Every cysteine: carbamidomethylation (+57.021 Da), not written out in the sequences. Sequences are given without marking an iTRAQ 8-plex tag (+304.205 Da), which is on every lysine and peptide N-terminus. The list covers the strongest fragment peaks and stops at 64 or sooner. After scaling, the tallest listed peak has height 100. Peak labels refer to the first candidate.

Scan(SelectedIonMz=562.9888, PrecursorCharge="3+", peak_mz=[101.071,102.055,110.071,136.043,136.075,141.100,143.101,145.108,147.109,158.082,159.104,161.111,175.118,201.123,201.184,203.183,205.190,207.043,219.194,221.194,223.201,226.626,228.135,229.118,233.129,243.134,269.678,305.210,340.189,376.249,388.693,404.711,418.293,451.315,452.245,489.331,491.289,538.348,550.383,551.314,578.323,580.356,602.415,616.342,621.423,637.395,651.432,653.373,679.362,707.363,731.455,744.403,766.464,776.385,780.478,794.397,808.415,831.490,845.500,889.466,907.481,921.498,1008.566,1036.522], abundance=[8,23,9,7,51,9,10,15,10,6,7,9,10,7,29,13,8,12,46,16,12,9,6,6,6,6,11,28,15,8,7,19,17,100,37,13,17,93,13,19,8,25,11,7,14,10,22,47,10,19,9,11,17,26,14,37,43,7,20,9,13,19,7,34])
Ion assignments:
101.071 → imm. Q
102.055 → imm. E
269.678 → y2^2+
305.210 → tag ion
451.315 → y1
452.245 → b1
538.348 → y2
551.314 → b2
653.373 → y3
766.464 → y4
808.415 → b4
921.498 → b5
Proposed peptide: M(ox)VQELLDSK 0.99
Elemental formula: C59[13C]14H127N17[15N]2O23S; Calculated mass: 1685.9483 Da; Bonds covered: 7 of 8; Organism: Phaeodactylum tricornutum; Order not fixed by the main ion series: Q3-E4

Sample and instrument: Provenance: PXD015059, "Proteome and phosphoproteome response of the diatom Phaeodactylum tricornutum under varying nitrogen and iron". The analysed material came from Phaeodactylum tricornutum. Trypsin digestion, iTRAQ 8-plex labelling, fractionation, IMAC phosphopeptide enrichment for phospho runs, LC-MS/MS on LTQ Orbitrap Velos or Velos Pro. Sample conditions: material: cells. Proteolysis was carried out with trypsin. The mass spectrometer used for acquisition was LTQ Orbitrap Velos.